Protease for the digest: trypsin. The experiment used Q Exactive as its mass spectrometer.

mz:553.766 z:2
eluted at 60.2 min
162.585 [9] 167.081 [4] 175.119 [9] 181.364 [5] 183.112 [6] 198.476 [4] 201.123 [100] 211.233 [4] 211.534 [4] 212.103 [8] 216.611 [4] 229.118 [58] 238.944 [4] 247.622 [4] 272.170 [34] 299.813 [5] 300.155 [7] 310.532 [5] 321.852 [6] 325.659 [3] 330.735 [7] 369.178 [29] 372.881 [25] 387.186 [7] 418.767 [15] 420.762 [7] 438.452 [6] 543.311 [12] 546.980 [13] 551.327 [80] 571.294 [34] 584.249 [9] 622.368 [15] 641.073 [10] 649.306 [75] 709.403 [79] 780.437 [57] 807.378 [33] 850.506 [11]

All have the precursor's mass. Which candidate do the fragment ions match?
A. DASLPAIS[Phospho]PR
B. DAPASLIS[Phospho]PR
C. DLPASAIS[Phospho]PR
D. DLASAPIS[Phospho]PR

D - DLASAPIS[Phospho]PR.

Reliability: 0.99
Fragment matches: y(1) (175.119) | y(2) (272.170) | y(5) (649.306) | y(7) (807.378) | b(2) (229.118) | b(3) (300.155) | b(4) (387.186) | y(5)-H3PO4 (551.327) | y(6)-H3PO4 (622.368) | y(7)-H3PO4 (709.403) | y(8)-H3PO4 (780.437) | b(4)-H2O (369.178) | a(2) (201.123)